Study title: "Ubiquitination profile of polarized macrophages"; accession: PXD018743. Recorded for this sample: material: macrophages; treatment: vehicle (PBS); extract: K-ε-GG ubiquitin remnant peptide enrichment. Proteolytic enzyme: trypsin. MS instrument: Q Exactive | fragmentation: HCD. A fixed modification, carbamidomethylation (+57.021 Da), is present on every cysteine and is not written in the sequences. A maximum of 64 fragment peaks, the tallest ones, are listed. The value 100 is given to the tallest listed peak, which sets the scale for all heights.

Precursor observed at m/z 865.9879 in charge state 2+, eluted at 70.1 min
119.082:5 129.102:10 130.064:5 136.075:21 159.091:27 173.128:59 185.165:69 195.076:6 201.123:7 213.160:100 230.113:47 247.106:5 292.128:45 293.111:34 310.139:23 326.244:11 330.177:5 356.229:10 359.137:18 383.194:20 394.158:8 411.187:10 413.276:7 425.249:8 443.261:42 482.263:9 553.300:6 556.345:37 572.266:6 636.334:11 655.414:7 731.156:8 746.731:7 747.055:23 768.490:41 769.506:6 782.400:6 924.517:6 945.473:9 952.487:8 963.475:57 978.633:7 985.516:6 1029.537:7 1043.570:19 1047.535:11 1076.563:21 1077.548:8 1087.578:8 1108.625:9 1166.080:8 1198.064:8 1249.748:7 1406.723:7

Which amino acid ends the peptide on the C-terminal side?
Tyrosine, symbol Y.

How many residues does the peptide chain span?
The peptide has 15 residues.

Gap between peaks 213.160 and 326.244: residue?
The separation is 113.084, consistent with leucine or isoleucine (L/I) at residue mass 113.084.

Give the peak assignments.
[(310.139, "y2 +QY"), (411.187, "y3 +T"), (963.475, "y9"), (1076.563, "y10 +L"), (213.160, "b2 +VI"), (326.244, "b3 +L"), (413.276, "b4 +S"), (655.414, "b5 +K(+114.04)"), (768.490, "b6 +L"), (978.633, "b8 +PI"), (1249.748, "b11 +GDV"), (292.128, "y2-H2O"), (293.111, "y2-NH3"), (394.158, "y3-NH3"), (945.473, "y9-H2O"), (185.165, "a2"), (173.128, "internal LS-CO"), (201.123, "internal LS"), (230.113, "internal TQ"), (330.177, "internal SK(+114.04)"), (356.229, "internal K(+114.04)L"), (383.194, "internal PIGD"), (425.249, "internal LSK(+114.04)-H2O"), (443.261, "internal LSK(+114.04)"), (482.263, "internal PIGDV"), (553.300, "internal PIGDVA"), (556.345, "internal ILSK(+114.04)"), (136.075, "imm(Y)")]

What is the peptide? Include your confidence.
VILSK(+114.04)LPIGDVATQY
Probability: 0.99

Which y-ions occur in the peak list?
y2, y3, y9 and y10.

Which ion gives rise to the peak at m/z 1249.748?
The peak at m/z 1249.748 is the ion b11, which here means the first 11 residues (VILSKLPIGDV), charge 1+.